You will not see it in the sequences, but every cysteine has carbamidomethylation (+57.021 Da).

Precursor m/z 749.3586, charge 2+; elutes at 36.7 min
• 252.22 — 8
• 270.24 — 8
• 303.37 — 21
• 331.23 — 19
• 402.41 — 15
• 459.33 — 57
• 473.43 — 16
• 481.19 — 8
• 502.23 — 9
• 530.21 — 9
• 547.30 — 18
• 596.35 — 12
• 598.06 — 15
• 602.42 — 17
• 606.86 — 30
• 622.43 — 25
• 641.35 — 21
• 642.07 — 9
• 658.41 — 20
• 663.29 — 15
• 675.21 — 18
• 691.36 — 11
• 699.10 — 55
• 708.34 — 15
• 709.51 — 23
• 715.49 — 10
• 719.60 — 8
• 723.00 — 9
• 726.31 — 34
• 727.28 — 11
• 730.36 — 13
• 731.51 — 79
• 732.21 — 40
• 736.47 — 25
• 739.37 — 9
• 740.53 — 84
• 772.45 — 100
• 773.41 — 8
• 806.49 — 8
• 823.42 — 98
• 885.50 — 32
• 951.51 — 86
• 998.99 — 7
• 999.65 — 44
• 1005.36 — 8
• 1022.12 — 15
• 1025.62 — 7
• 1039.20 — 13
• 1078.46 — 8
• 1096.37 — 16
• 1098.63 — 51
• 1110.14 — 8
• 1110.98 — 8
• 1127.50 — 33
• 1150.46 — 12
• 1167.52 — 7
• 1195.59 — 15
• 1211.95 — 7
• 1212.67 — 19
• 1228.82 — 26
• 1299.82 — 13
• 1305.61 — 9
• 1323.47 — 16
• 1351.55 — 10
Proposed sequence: DGLNFQSNYGAGVR, confident
Modified residues: none
Mass error: +1.2 ppm
Explained intensity: 44%
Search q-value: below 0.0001
Measured neutral mass: 1496.703 Da
Assignments:
• 252.22 — 8 "unknown"
• 270.24 — 8 "unknown"
• 303.37 — 21 "unknown"
• 331.23 — 19 "y3"
• 402.41 — 15 "y4"
• 459.33 — 57 "y5"
• 473.43 — 16 "unknown"
• 481.19 — 8 "unknown"
• 502.23 — 9 "unknown"
• 530.21 — 9 "b5-NH3"
• 547.30 — 18 "b5"
• 596.35 — 12 "unknown"
• 598.06 — 15 "unknown"
• 602.42 — 17 "unknown"
• 606.86 — 30 "y11^2+"
• 622.43 — 25 "y6"
• 641.35 — 21 "unknown"
• 642.07 — 9 "unknown"
• 658.41 — 20 "b6-NH3"
• 663.29 — 15 "y12^2+"
• 675.21 — 18 "unknown"
• 691.36 — 11 "unknown"
• 699.10 — 55 "unknown"
• 708.34 — 15 "unknown"
• 709.51 — 23 "unknown"
• 715.49 — 10 "unknown"
• 719.60 — 8 "unknown"
• 723.00 — 9 "unknown"
• 726.31 — 34 "unknown"
• 727.28 — 11 "unknown"
• 730.36 — 13 "unknown"
• 731.51 — 79 "unknown"
• 732.21 — 40 "unknown"
• 736.47 — 25 "y7"
• 739.37 — 9 "unknown"
• 740.53 — 84 "p-H2O^2+"
• 772.45 — 100 "unknown"
• 773.41 — 8 "unknown"
• 806.49 — 8 "y8-NH3"
• 823.42 — 98 "y8"
• 885.50 — 32 "unknown"
• 951.51 — 86 "y9"
• 998.99 — 7 "unknown"
• 999.65 — 44 "unknown"
• 1005.36 — 8 "unknown"
• 1022.12 — 15 "unknown"
• 1025.62 — 7 "unknown"
• 1039.20 — 13 "unknown"
• 1078.46 — 8 "b10-H2O"
• 1096.37 — 16 "b10"
• 1098.63 — 51 "y10"
• 1110.14 — 8 "unknown"
• 1110.98 — 8 "unknown"
• 1127.50 — 33 "unknown"
• 1150.46 — 12 "b11-NH3"
• 1167.52 — 7 "b11"
• 1195.59 — 15 "y11-NH3"
• 1211.95 — 7 "unknown"
• 1212.67 — 19 "y11"
• 1228.82 — 26 "unknown"
• 1299.82 — 13 "unknown"
• 1305.61 — 9 "b13-H2O"
• 1323.47 — 16 "unknown"
• 1351.55 — 10 "unknown"

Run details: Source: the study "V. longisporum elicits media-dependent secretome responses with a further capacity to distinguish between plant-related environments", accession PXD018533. This sample is of Verticillium longisporum origin. Conditions of this sample: strain: Vl43; material: culture supernatant (exoproteome); medium: simulated xylem medium; time: 4 days in test medium after 4 days pre-culture. Proteins were cut into peptides with trypsin. Which instrument and fragmentation? LTQ Orbitrap Velos and CID. The fragment scans are low resolution (about ±0.5 m/z).